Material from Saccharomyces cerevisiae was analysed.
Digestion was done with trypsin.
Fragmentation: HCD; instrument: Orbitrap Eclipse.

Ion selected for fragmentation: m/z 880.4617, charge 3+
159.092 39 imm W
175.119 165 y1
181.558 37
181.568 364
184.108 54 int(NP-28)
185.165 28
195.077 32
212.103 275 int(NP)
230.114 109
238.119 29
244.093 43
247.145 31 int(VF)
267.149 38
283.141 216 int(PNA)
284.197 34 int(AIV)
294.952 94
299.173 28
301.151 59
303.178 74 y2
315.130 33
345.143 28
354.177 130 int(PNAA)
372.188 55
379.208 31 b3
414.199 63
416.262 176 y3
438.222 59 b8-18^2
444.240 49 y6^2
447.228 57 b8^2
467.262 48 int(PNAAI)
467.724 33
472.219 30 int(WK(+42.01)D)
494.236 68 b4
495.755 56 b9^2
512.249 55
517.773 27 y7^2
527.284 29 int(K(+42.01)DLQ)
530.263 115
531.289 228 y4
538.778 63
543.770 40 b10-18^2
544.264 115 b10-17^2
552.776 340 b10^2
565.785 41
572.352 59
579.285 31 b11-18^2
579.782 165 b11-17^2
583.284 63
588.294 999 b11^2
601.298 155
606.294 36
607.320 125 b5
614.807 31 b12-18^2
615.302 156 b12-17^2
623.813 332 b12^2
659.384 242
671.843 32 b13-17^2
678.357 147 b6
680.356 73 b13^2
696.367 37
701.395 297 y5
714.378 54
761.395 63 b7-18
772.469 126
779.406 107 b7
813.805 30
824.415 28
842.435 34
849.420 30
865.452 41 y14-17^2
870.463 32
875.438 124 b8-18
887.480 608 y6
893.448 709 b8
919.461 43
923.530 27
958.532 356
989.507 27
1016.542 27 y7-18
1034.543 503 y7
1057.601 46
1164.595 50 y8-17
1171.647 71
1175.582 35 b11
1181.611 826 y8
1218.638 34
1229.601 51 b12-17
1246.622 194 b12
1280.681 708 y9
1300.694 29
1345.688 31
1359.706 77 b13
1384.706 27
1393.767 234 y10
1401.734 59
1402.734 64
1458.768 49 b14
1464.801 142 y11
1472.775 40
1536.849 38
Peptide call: K(+42.01)AHDIATNPNAAIVFFWK(+42.01)DLQR (confidence 0.90)
Chemical formula: C122H183N33O33; Calculated monoisotopic mass: 2638.3656 Da; Precursor error: -0.9 ppm; Bonds covered: 19 of 21; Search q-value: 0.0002